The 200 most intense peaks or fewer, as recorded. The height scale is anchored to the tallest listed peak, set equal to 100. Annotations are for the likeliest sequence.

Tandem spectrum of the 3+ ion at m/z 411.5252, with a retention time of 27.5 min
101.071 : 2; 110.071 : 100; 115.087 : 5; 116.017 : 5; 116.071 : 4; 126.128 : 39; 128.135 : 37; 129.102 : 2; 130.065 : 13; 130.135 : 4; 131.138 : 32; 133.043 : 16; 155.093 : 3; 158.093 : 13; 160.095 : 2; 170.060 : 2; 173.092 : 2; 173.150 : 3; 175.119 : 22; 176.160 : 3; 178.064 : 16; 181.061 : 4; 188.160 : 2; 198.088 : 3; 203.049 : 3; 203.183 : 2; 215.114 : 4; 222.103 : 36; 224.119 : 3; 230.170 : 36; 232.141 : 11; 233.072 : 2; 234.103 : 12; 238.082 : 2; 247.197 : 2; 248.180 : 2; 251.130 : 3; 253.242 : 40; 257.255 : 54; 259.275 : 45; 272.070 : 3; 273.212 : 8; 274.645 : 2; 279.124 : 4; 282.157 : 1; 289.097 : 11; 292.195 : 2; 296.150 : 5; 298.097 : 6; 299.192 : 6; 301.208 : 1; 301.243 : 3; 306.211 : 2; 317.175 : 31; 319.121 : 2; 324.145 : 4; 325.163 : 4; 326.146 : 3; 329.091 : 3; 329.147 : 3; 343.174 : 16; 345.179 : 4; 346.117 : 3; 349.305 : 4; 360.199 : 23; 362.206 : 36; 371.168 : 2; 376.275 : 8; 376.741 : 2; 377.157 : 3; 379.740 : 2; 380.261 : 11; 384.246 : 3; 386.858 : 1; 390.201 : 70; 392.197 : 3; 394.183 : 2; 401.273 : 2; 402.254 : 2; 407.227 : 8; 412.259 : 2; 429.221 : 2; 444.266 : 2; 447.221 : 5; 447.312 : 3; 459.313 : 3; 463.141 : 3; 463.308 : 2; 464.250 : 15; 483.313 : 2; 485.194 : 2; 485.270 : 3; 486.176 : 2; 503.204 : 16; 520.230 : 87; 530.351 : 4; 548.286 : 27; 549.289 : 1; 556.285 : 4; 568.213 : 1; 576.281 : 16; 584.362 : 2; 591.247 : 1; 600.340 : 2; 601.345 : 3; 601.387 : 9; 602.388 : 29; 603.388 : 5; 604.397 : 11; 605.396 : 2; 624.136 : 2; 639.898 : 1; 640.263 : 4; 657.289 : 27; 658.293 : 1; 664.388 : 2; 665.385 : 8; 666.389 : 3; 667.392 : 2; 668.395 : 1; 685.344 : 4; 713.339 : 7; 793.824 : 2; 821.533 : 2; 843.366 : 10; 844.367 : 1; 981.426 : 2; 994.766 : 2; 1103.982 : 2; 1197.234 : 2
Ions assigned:
imm Q	101.071
imm H	110.071
tag reporter	126.128
tag reporter	128.135
tag reporter	130.135
tag reporter	131.138
imm C(cam)	133.043
y1-17	158.093
y1	175.119
y2-17	215.114
tag ion	230.170
y2	232.141
internal-C[Carbamidomethyl]Q	289.097
internal-WH-28	296.150
internal-HC[Carbamidomethyl]	298.097
internal-WH	324.145
y5^2	329.147
y3-17	343.174
internal-C[Carbamidomethyl]QG	346.117
y3	360.199
a1	362.206
b1	390.201
y4-17	503.204
y4	520.230
a2	548.286
a2 13C	549.289
b2	576.281
y5-17	640.263
y5	657.289
y5 13C	658.293
a3	685.344
b3	713.339
y6	843.366
y6 13C	844.367
Rank 1: [TMT6plex]-C[Carbamidomethyl]WHC[Carbamidomethyl]QGR
Match probability: 0.99
Next best: nothing close
Theoretical neutral mass: 1231.5542 Da | Mass error: -0.3 ppm | Backbone bonds with an ion: 6 of 6 | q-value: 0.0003 | Protein match: Protein SSUH2 homolog (MGAL_10B031343, A0A8B6BW57) | Residues: 202-208 | Organism: Mytilus galloprovincialis | Measured neutral mass: 1231.554 Da | Residues whose order the peaks leave open: none

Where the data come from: The specimen is from Mytilus galloprovincialis. Conditions of this sample: run type: fraction series; material: gills; mixed conditions: control, solvent control (acetone) and TDCPP 10 µg/L at 7 and 28 days; extract: high pH reversed-phase peptide fraction; fraction: fraction 6. Protease used: trypsin. Mass spectrometer: LTQ Orbitrap Elite.